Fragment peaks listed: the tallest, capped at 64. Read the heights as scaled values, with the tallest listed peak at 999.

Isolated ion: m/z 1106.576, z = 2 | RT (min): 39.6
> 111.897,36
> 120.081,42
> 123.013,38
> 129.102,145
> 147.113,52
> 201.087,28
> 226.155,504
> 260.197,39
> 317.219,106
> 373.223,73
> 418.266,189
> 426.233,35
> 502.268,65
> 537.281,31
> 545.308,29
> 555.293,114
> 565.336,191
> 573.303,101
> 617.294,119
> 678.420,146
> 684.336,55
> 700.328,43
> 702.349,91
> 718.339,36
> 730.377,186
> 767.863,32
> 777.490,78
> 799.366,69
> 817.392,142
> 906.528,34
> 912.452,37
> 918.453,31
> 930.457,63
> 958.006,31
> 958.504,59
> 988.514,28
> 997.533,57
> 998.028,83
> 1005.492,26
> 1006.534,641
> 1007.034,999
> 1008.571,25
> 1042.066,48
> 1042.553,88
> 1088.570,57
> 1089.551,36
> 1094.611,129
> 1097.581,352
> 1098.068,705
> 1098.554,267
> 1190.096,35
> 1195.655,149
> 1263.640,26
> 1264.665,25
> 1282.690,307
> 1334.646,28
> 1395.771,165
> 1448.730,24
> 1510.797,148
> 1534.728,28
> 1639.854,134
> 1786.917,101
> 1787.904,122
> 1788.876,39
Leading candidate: EAPKFEDLSTSTEVLFTGIK - 99%
Modified residues: none; Explained intensity: 86%; Bonds covered: 18 of 19; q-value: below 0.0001; Order not fixed by the main ion series: S11-T12
Peaks accounted for: immonium F 120.08, y1-H2O 129.10, y1 147.11, b2 201.09, int PK 226.16, y2 260.20, y3 317.22, int PKF 373.22, y4 418.27, b4 426.23, int PKFE 502.27, a5 545.31, b5-H2O 555.29, y5 565.34, b5 573.30, int PKFED 617.29, y6 678.42, b6-H2O 684.34, b6 702.35, b13++ 718.34, int PKFEDL 730.38, b14++ 767.86, y7 777.49, b7-H2O 799.37, y8 906.53, b8-H2O 912.45, b8 930.46, y17++ 958.01, y17++ M+1 958.50, y18-H2O++ 997.53, y18-NH3++ 998.03, y18++ 1006.53, y18++ M+1 1007.03, y19++ 1042.07, y10 1094.61, prec-H2O++ 1097.58, prec-NH3++ 1098.07, y11 1195.66, y12-H2O 1264.67, y12 1282.69, y13 1395.77, y14 1510.80, b14 1534.73, y15 1639.85, y16 1786.92

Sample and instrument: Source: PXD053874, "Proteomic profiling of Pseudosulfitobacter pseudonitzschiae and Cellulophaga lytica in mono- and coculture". Organisms in this study: Cellulophaga lytica and Pseudosulfitobacter pseudonitzschiae. Sample conditions: material: cells from agar colonies; medium: RMAR agar (1.2% agar). Protease: trypsin. Fragmentation by HCD; spectra measured on Orbitrap Exploris 480.